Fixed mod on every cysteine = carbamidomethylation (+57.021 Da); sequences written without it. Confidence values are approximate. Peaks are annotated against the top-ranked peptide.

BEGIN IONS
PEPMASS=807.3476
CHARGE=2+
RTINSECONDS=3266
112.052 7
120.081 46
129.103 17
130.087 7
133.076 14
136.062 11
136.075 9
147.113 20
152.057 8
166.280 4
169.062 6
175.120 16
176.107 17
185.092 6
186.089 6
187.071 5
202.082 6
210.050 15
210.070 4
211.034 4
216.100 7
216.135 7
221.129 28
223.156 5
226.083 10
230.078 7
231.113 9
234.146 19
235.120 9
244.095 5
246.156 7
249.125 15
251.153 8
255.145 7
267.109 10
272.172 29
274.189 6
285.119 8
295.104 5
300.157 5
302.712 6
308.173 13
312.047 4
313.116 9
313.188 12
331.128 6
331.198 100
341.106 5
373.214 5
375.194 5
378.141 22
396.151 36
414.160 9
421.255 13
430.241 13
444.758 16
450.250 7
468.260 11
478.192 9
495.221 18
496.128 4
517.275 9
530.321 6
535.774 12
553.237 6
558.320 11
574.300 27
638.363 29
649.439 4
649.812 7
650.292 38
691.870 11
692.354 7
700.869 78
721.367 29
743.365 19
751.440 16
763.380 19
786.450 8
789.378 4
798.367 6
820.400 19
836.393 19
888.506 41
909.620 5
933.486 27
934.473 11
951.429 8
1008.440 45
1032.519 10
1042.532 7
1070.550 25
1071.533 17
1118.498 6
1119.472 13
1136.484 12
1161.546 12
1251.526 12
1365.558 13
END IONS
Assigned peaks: 120.081 is imm F; 175.120 is y1; 202.082 is internal GSG; 221.129 is a2; 231.113 is b2-18; 249.125 is b2; 255.145 is y2-17; 272.172 is y2; 373.214 is y3; 430.241 is y4; 478.192 is b4; 517.275 is y5; 574.300 is y6; 721.367 is y7; 836.393 is y8; 951.429 is y9; 1008.440 is y10; 1118.498 is y11-18; 1119.472 is y11-17; 1136.484 is y11; 1251.526 is y12; 1365.558 is y13
Sequences that fit:
1. FTNDQGDDFGSGTPR (prob. 99%)
Modifications: none
Formula: C67H96N20O27
Calculated mass: 1612.6754 Da
Error: +3.3 ppm
Cleavages seen: 13 of 14
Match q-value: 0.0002
Taxon: Caenorhabditis elegans

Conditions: Organisms in this study: Caenorhabditis elegans and Homo sapiens. Protease: trypsin. Peptides were fragmented with HCD and the spectra were recorded on Q Exactive HF.